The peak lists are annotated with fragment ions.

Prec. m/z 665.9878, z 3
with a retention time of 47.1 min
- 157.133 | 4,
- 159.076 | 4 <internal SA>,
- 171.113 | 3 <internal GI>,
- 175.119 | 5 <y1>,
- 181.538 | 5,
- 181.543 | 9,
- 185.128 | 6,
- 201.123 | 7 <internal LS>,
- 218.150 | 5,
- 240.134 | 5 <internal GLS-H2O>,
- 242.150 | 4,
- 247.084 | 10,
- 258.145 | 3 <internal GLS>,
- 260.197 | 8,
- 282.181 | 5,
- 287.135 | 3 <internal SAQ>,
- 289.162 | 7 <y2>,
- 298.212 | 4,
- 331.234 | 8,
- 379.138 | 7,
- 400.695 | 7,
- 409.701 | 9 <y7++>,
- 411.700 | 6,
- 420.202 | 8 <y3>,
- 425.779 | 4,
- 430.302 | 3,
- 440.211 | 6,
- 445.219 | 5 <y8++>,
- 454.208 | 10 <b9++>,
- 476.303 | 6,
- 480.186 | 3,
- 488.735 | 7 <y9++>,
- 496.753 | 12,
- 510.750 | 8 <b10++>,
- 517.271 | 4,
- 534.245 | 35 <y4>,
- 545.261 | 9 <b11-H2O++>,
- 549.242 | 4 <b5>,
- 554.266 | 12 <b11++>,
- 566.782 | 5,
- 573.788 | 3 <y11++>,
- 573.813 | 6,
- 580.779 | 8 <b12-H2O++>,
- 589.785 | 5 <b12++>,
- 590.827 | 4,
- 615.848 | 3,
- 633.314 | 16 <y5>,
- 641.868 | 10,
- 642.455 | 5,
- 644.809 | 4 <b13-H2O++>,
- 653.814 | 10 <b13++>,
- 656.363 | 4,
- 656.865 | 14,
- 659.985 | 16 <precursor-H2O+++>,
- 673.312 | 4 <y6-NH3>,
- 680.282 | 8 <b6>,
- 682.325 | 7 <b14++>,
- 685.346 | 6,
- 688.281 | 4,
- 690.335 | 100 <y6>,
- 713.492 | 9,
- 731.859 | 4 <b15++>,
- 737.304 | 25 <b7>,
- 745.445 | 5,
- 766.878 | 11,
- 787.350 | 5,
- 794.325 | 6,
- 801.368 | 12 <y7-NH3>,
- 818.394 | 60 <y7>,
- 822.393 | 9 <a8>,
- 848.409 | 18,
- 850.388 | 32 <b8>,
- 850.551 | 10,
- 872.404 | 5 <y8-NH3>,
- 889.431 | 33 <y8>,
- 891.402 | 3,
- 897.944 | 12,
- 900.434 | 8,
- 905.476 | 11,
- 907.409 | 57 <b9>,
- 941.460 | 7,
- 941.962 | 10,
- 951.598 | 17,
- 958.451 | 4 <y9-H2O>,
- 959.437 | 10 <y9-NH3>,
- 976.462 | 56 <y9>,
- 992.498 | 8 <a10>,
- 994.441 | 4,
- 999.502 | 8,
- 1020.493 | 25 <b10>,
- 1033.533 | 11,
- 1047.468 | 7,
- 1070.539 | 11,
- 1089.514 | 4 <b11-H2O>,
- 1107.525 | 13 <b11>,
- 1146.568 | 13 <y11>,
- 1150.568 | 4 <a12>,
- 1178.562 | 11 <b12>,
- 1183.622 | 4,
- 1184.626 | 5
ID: GRDGYMGIGLSAQGVNMNR
Match confidence: 99%
Runners-up: -
Elemental formula: C81H134N28O27S2
Calculated monoisotopic mass: 1994.9415 Da
Precursor error: +0.1 ppm
Explained intensity: 66%
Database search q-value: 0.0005
Neutral mass: 1994.942 Da
Order taken from the database: G1-Y5

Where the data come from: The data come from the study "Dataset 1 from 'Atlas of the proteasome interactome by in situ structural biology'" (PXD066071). This one is from Homo sapiens. Proteolysis was carried out with trypsin. Analysis was carried out on Orbitrap Eclipse.